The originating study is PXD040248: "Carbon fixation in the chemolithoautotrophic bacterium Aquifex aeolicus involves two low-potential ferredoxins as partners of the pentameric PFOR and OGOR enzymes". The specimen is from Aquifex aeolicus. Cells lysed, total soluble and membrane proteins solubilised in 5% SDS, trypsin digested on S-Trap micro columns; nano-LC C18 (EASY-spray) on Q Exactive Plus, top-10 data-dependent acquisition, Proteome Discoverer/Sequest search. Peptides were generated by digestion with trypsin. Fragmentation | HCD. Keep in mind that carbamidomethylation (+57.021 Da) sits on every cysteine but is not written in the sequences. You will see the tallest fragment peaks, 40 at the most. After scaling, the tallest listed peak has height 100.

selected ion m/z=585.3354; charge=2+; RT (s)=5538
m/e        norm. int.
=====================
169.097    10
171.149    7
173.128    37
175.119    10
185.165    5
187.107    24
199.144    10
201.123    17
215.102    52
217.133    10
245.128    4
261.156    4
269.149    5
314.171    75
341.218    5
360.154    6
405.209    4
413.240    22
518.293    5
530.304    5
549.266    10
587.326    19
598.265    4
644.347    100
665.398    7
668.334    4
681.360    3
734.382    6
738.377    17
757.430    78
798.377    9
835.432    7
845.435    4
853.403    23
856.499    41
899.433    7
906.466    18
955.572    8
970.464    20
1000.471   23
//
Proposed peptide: DVVVIGGGGAGLR
Probability: 99%
Mods: none
Elemental formula: C50H88N16O16
Theoretical neutral mass: 1168.6564 Da
Precursor mass error: -0.1 ppm
Intensity explained: 62%
Backbone bonds with an ion: 7 of 12
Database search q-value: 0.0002
Protein's organism: Aquifex aeolicus
Precursor neutral mass: 1168.656 Da
Peptide ends: one end was not made by the enzyme
Residues the ladder does not order: D1-V2, G8-L12
Annotated peaks: 175.119 [y(1)], 530.304 [y(6)], 587.326 [y(7)], 644.347 [y(8)], 757.430 [y(9)], 856.499 [y(10)], 955.572 [y(11)], 215.102 [b(2)], 314.171 [b(3)], 413.240 [b(4)], 187.107 [a(2)], 171.149 [int. VV-CO], 199.144 [int. VV]